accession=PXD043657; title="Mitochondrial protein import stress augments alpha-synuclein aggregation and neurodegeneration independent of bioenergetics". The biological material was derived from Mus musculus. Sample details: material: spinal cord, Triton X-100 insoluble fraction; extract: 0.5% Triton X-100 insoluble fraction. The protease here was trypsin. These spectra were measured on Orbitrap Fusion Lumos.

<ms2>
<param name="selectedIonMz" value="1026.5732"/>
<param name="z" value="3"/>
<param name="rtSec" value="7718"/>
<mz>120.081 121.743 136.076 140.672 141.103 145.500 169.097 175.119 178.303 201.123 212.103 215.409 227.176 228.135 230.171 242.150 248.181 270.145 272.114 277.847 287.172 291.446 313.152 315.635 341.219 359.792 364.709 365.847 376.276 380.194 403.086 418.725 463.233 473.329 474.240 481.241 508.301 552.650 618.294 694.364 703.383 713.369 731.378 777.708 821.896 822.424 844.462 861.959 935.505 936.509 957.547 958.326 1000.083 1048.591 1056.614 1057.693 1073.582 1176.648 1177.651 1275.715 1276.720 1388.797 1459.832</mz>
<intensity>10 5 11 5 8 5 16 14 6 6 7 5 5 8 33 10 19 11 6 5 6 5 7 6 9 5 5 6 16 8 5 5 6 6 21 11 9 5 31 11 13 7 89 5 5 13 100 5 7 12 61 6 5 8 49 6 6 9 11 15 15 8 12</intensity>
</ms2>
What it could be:
- [TMT6plex]-EDGSIIIVPATQTAIVQLLQGEHM[Oxidation]LR (probable)
Theoretical neutral mass: 3076.6794 Da | Bond coverage: 7 of 25 | Organism: Mus musculus
Fragment matches:
* 141.103 = PA-CO internal
* 169.097 = PA internal
* 175.119 = y1
* 201.123 = SI internal
* 227.176 = II internal
* 228.135 = VQ internal
* 230.171 = intact tag
* 242.150 = QL internal
* 270.145 = PAT internal
* 341.219 = IVQ internal
* 474.240 = b2
* 508.301 = y4-CH4SO
* 618.294 = b4
* 694.364 = y6-CH4SO
* 703.383 = a5
* 713.369 = b5-H2O
* 731.378 = b5
* 822.424 = y7-CH4SO
* 844.462 = b6
* 935.505 = y8-CH4SO
* 957.547 = b7
* 1048.591 = y9-CH4SO
* 1056.614 = b8
* 1176.648 = y10-CH4SO
* 1177.651 = y10-CH4SO 13C
* 1275.715 = y11-CH4SO
* 1276.720 = y11-CH4SO 13C
* 1388.797 = y12-CH4SO
* 1459.832 = y13-CH4SO